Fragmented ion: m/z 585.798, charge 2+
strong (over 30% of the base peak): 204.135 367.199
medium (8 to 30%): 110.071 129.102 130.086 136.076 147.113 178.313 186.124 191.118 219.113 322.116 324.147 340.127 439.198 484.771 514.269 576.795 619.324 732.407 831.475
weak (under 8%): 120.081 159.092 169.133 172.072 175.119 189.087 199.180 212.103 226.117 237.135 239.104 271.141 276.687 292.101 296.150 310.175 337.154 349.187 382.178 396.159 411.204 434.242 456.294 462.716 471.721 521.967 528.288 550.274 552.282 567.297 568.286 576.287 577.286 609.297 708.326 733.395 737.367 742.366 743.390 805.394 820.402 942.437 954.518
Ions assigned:
- 147.113: y1
- 434.242: y3
- 619.324: y5
- 732.407: y6
- 831.475: y7
- 484.771: y8^2
- 528.288: y9^2
- 340.127: b3
- 439.198: b4
- 552.282: b5
- 609.297: b6
- 737.367: b7
- 129.102: y1-H2O
- 130.086: y1-NH3
- 322.116: b3-H2O
- 296.150: b6-H2O^2
- 820.402: b8-H2O
- 411.204: a4
- 576.795: precursor-H2O^2
- 577.286: precursor-NH3^2
- 110.071: H immonium
- 159.092: W immonium
Candidate: DSHVLGQTWK
Assignment confidence: 99%
Molecular formula: C52H79N15O16
Explained intensity: 42%
Bond coverage: 8 of 9
Neutral mass: 1169.581 Da

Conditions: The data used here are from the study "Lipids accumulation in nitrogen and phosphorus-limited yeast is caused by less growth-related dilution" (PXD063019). Species in the dataset: Yarrowia lipolytica and Rhodotorula toruloides. Experimental condition: strain: IFO0880; material: cells; method: label-free data-dependent acquisition, Orbitrap Fusion Lumos. Protease for the digest: trypsin. Fragmentation was carried out by HCD.